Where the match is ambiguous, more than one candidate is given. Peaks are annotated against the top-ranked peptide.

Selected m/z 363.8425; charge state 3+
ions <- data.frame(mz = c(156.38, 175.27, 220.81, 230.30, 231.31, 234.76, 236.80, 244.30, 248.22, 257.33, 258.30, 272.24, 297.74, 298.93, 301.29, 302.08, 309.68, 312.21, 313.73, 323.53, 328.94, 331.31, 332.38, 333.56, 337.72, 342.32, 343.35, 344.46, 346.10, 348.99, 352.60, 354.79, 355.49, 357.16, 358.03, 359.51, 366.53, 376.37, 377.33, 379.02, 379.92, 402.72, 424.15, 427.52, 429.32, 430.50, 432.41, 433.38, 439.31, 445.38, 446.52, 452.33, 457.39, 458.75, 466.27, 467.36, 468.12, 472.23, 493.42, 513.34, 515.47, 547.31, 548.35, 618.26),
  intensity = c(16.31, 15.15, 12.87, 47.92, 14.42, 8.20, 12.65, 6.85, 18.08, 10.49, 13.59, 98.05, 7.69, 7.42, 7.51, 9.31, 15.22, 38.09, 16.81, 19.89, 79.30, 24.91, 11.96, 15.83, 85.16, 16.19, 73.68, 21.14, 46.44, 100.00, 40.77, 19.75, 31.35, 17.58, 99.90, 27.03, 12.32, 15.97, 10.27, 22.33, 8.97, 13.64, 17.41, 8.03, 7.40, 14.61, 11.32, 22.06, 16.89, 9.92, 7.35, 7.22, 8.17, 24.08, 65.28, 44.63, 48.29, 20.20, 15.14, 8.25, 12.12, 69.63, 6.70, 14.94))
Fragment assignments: y1 175.27; y2 312.21; y3 472.23; y4++ 272.24; b1 301.29; b2 432.41; b3 547.31; b4 618.26; b4++ 309.68; prec-H2O+++ 358.03; b3 isotope 548.35
Proposed sequence: [TMT6plex]-AMDAC[Carbamidomethyl]HR (prob. 95%)
PTMs: a TMT 6/10/11-plex tag on the N-terminus and carbamidomethylation on C5; Share of listed intensity explained: 24%; Cleavages seen: 6 of 6; From protein: WD repeat-containing protein 81 (Wdr81, Q5ND34); Location: 268-274; Protein's organism: Mus musculus; Order not shown by the fragments: none

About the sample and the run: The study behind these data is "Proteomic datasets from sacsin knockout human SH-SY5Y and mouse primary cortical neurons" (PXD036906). The sample was taken from Mus musculus. Cleavage enzyme: trypsin. Which fragmentation method? CID. Fragment masses are of low resolution, good to about 0.5 m/z.